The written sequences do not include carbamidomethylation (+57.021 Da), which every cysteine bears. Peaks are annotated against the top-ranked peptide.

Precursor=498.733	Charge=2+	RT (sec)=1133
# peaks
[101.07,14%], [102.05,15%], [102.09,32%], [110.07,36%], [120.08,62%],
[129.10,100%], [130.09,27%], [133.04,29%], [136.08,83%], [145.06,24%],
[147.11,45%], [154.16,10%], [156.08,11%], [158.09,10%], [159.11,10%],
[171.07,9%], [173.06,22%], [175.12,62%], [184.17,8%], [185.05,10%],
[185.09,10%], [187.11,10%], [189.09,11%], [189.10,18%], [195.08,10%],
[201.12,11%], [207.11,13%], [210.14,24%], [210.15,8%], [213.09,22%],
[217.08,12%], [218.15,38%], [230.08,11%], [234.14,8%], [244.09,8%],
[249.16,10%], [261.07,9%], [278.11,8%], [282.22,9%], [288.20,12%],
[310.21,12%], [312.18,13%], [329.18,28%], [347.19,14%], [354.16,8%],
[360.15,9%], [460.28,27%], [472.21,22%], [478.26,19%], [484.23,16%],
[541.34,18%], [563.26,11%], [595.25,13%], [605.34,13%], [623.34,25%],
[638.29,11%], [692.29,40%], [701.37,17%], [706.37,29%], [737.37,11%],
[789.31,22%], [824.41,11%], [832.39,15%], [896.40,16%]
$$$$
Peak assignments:
147.11,y1 +K
218.15,y2 +A
347.19,y3 +E
460.28,y4 +I
623.34,y5 +Y
312.18,y5(2+)
737.37,y6 +N
824.41,y7 +S
173.06,b2 +DG
129.10,y1-H2O
130.09,y1-NH3
201.12,y2-NH3
329.18,y3-H2O
145.06,a2
102.05,imm E
136.08,imm Y
Hits:
- DGSNYIEAK (confidence 0.99)
Modifications: none; Chemical formula: C42H65N11O17; Theoretical neutral mass: 995.4560 Da; Intensity explained: 38%; Backbone bonds with an ion: 7 of 8; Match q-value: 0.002; Residues whose order the peaks leave open: D1-G2

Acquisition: The specimen is from Actinia fragacea. Protein cleavage by trypsin. The peptide ions were fragmented by HCD; the mass spectrometer was Q Exactive HF.